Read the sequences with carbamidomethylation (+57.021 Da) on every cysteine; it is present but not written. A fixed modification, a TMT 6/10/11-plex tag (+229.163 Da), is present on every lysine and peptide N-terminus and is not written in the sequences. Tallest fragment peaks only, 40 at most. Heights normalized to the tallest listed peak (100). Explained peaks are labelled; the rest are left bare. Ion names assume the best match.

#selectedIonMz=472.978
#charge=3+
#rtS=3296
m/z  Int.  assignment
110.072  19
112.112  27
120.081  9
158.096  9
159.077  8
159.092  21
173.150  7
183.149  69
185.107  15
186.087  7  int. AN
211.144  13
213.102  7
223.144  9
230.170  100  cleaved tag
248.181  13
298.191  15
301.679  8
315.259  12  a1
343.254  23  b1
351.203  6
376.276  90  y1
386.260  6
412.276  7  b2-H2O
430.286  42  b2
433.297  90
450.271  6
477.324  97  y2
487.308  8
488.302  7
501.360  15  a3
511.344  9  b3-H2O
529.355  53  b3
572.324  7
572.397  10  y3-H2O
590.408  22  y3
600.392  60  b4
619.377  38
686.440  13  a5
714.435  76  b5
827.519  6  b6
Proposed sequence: ISVANLLTK
Confidence: near certain
Modified residues: only the fixed ones
Formula: C59[13C]8H119N13[15N]2O17
Calculated mass: 1415.9117 Da
Organism: Plasmodium falciparum

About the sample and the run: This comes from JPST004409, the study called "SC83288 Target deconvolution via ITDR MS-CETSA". Taxon: Plasmodium falciparum. Conditions of this sample: run type: fraction series; material: live cells; treatment: SC83288 dose series and vehicle (DMSO); thermal challenge temperature: 37 °C; TMT channels: 10-point SC83288 concentration range and DMSO; fraction: 8. The enzyme used for digestion was trypsin. Peptides were fragmented with HCD and the spectra were recorded on Q Exactive.